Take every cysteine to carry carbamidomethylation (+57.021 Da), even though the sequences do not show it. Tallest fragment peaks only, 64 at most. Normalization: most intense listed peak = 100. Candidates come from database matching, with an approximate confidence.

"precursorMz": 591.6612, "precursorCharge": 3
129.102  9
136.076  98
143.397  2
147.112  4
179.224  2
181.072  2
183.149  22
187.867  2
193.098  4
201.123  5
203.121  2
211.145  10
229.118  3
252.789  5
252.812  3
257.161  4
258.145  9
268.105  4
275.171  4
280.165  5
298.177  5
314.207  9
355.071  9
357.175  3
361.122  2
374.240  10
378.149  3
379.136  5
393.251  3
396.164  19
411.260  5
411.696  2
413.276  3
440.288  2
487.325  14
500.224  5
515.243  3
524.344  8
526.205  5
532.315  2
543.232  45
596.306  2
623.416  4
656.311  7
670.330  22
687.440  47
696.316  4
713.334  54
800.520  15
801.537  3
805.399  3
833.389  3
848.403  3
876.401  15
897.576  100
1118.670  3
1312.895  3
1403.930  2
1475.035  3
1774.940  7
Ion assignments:
897.576 → y8
136.076 → imm(Y)
713.334 → b6
687.440 → y6
543.232 → b4
183.149 → int(PL-28)
396.164 → b3
800.520 → y7
876.401 → b7
487.325 → y4
211.145 → int(PL)
374.240 → y3
258.145 → y2-17
314.207 → int(LSL)
129.102 → y1-18
524.344 → int(PLSLL)
656.311 → b5
280.165 → int(PLS-18)
201.123 → int(LS)
411.260 → int(PLSL)
298.177 → int(PLS)
379.136 → b3-17
526.205 → b4-17
275.171 → y2
696.316 → b6-17
257.161 → y2-18
268.105 → b2
147.112 → y1
623.416 → int(PLSLLV)
848.403 → a7
378.149 → b3-18
357.175 → b6^2
413.276 → int(SLLV)
440.288 → y8-18^2
181.072 → b1
Proposed peptide: [Carbamyl]-HSQFIGYPLSLLVQK 90%
PTMs: carbamylation on the N-terminus; Molecular formula: C83H129N21O22; Calculated monoisotopic mass: 1771.9621 Da; Explained intensity: 85%; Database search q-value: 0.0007; Measured neutral mass: 1771.962 Da; Residues the ladder does not order: S10-L11

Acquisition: This one is from Nematostella vectensis. Proteolytic enzyme: trypsin. Spectrometer: Q Exactive. The peak lists were processed by MaxQuant, which moves fragments of known charge to their 1+ m/z.